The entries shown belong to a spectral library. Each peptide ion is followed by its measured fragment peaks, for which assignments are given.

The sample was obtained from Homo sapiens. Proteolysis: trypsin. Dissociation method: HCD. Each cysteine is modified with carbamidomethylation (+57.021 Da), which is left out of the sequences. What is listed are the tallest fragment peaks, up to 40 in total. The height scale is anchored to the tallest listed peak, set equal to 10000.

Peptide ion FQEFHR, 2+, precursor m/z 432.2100
    [110.072,811] <imm. H>
    [120.081,10000] <imm. F>
    [158.093,441] <y1-NH3>
    [165.103,3557]
    [175.119,4207] <y1>
    [208.954,841]
    [210.951,1225]
    [242.082,938]
    [252.146,486]
    [259.108,1593] <b2-NH3>
    [276.135,1638] <b2>
    [283.264,715]
    [284.009,834]
    [287.976,454]
    [289.991,781]
    [295.195,1232]
    [298.015,524]
    [301.992,590]
    [306.946,535]
    [312.178,1338] <y2>
    [312.942,3103]
    [313.207,909]
    [330.953,952]
    [340.953,766]
    [343.016,1260]
    [347.174,708]
    [349.673,1237] <y5-H2O^2>
    [350.166,1594] <y5-NH3^2>
    [360.029,747]
    [361.027,2273]
    [368.274,651]
    [372.961,561]
    [414.694,1323]
    [415.190,533]
    [459.247,3057] <y3>
    [570.279,1007] <y4-H2O>
    [571.270,612] <y4-NH3>
    [588.290,8096] <y4>
    [699.323,1803] <y5-NH3>
    [716.349,1844] <y5>
Confidence in the match: good, 90%

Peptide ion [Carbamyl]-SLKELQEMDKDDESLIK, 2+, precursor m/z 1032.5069
    [120.081,729]
    [129.102,3226] <y1-H2O>
    [133.127,500]
    [136.076,876]
    [137.116,752]
    [147.113,761] <y1>
    [247.110,460]
    [260.195,882] <y2>
    [458.261,498]
    [460.313,823] <y4>
    [501.265,1229] <b4>
    [571.342,515] <y5-H2O>
    [589.357,832] <y5>
    [614.351,898] <b5>
    [704.380,580] <y6>
    [846.478,589]
    [910.948,615] <y15^2>
    [947.500,1075] <y8>
    [1002.491,716] <b8>
    [1011.007,3221]
    [1011.508,5029]
    [1023.554,850]
    [1024.003,3114] <prec-NH3^2>
    [1024.495,4785]
    [1030.592,846]
    [1034.557,10000]
    [1062.533,551] <y9>
    [1063.520,499]
    [1095.593,551]
    [1117.512,667] <b9>
    [1193.583,627] <y10>
    [1194.571,794]
    [1322.604,592] <y11>
    [1323.607,644] <y11 M+1>
    [1432.657,595] <y12-H2O>
    [1433.636,631] <y12-NH3>
    [1450.669,681] <y12>
    [1563.740,576] <y13>
    [1564.753,906] <y13 M+1>
    [1692.773,630] <y14>
Confidence in the match: firm, 99%

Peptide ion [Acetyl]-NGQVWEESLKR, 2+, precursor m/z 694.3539
    [120.081,955]
    [129.102,585]
    [136.076,569]
    [147.112,482]
    [173.128,3828] <int SL-CO>
    [175.118,1002] <y1>
    [196.071,980] <b2-H2O>
    [201.122,2839] <int SL>
    [213.097,431]
    [214.082,985] <b2>
    [231.108,2242]
    [245.095,391]
    [324.130,1721] <b3-H2O>
    [325.112,567] <b3-NH3>
    [330.165,2234] <int ESL>
    [342.140,5317] <b3>
    [441.209,1245] <b4>
    [468.246,523]
    [474.253,724] <y7^2>
    [503.325,651] <y4>
    [523.778,374] <y8^2>
    [524.273,453]
    [616.317,387] <y10^2>
    [632.372,1071] <y5>
    [637.332,503]
    [676.829,758]
    [685.343,2654] <prec-H2O^2>
    [686.329,521]
    [708.359,523]
    [761.414,2891] <y6>
    [795.397,1654]
    [928.485,467]
    [929.488,620] <y7-H2O>
    [947.491,10000] <y7>
    [958.459,2590]
    [1046.557,4370] <y8>
    [1057.532,762]
    [1174.606,562] <y9>
    [1175.589,445]
    [1186.567,819]
Confidence in the match: firm, 99%